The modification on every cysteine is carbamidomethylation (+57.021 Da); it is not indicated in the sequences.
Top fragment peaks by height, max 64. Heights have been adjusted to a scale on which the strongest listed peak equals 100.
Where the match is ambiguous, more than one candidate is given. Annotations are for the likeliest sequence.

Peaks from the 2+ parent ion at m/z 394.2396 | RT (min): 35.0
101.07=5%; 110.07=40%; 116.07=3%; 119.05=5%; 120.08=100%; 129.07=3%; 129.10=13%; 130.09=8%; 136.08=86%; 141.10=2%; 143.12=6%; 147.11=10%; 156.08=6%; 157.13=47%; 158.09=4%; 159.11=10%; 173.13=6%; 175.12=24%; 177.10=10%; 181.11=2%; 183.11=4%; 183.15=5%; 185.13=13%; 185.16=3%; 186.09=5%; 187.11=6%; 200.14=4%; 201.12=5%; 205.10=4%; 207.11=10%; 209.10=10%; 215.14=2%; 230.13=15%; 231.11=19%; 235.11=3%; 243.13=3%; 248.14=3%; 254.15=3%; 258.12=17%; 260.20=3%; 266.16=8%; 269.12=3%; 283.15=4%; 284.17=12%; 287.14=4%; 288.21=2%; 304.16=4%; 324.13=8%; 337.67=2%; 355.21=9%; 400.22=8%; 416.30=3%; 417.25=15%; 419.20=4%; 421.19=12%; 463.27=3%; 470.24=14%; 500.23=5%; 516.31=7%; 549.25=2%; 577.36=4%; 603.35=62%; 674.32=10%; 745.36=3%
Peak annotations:
* 157.13 = a2
* 158.09 = y1-NH3
* 175.12 = y1
* 185.13 = b2
* 254.15 = b3-H2O
* 287.14 = y2-NH3
* 304.16 = y2
* 400.22 = y3-NH3
* 417.25 = y3
* 516.31 = y4
* 603.35 = y5
Best hit: ALSVLER
Match confidence: very high
Mods: none
Precursor mass error: +6.0 ppm

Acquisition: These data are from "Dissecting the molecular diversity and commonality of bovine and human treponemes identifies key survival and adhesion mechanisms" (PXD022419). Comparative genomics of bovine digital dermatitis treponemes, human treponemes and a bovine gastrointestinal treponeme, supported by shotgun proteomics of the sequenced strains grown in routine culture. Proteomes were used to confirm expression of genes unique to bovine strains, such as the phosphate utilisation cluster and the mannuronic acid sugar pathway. The sample: material: cell pellet. Protein cleavage by trypsin. The experiment used Q Exactive as its mass spectrometer.